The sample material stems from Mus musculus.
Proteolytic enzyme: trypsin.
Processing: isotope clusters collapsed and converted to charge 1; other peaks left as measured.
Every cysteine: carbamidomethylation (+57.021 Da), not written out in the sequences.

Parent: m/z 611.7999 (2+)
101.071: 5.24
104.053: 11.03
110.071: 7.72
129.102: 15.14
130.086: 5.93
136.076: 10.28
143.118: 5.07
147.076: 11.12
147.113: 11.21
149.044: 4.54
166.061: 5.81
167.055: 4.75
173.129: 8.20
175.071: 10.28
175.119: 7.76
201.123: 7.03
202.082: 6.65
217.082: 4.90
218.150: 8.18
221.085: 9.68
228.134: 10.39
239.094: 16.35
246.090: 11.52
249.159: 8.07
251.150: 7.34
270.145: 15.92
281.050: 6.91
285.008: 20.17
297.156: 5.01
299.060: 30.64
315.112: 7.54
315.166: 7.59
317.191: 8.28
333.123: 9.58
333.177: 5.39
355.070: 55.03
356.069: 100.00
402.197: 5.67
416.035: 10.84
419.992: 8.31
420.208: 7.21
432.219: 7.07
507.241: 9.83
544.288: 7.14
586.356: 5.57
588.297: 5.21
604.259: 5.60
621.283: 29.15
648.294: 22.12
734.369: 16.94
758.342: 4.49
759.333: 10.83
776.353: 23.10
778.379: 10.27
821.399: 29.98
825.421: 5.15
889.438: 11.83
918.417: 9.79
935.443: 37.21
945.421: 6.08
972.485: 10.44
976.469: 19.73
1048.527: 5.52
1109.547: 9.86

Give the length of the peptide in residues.
Length: 12 residues.

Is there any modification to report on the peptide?
Modifications to report: none.

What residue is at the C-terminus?
Residue: lysine (K).

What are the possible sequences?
{"SSLNSINSSDAK": "very strong"}

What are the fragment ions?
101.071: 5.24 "?"
104.053: 11.03 "?"
110.071: 7.72 "?"
129.102: 15.14 "y_1-H2O"
130.086: 5.93 "y_1-NH3"
136.076: 10.28 "?"
143.118: 5.07 "?"
147.076: 11.12 "a_2"
147.113: 11.21 "y_1"
149.044: 4.54 "?"
166.061: 5.81 "?"
167.055: 4.75 "?"
173.129: 8.20 "?"
175.071: 10.28 "b_2"
175.119: 7.76 "?"
201.123: 7.03 "y_2-NH3"
202.082: 6.65 "?"
217.082: 4.90 "?"
218.150: 8.18 "y_2"
221.085: 9.68 "?"
228.134: 10.39 "?"
239.094: 16.35 "?"
246.090: 11.52 "?"
249.159: 8.07 "?"
251.150: 7.34 "?"
270.145: 15.92 "b_3-H2O"
281.050: 6.91 "?"
285.008: 20.17 "?"
297.156: 5.01 "?"
299.060: 30.64 "?"
315.112: 7.54 "?"
315.166: 7.59 "y_3-H2O"
317.191: 8.28 "?"
333.123: 9.58 "?"
333.177: 5.39 "y_3"
355.070: 55.03 "?"
356.069: 100.00 "?"
402.197: 5.67 "b_4"
416.035: 10.84 "?"
419.992: 8.31 "?"
420.208: 7.21 "y_4"
432.219: 7.07 "?"
507.241: 9.83 "y_5"
544.288: 7.14 "?"
586.356: 5.57 "?"
588.297: 5.21 "?"
604.259: 5.60 "y_6-NH3"
621.283: 29.15 "y_6"
648.294: 22.12 "?"
734.369: 16.94 "y_7"
758.342: 4.49 "?"
759.333: 10.83 "?"
776.353: 23.10 "?"
778.379: 10.27 "?"
821.399: 29.98 "y_8"
825.421: 5.15 "?"
889.438: 11.83 "?"
918.417: 9.79 "y_9-NH3"
935.443: 37.21 "y_9"
945.421: 6.08 "?"
972.485: 10.44 "?"
976.469: 19.73 "?"
1048.527: 5.52 "y_10"
1109.547: 9.86 "?"

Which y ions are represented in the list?
y1, y2, y3, y4, y5, y6, y7, y8, y9 and y10.

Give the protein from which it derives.
Dual specificity calcium/calmodulin-dependent 3',5'-cyclic nucleotide phosphodiesterase 1C (Pde1c, Q64338), residues 468 to 479.

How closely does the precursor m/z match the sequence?
The calculated m/z comes out at 611.7991, for an error of +1.3 ppm.

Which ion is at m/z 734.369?
mz=734.369; ion=y_7; description=the last 7 residues (INSSDAK), charge 1+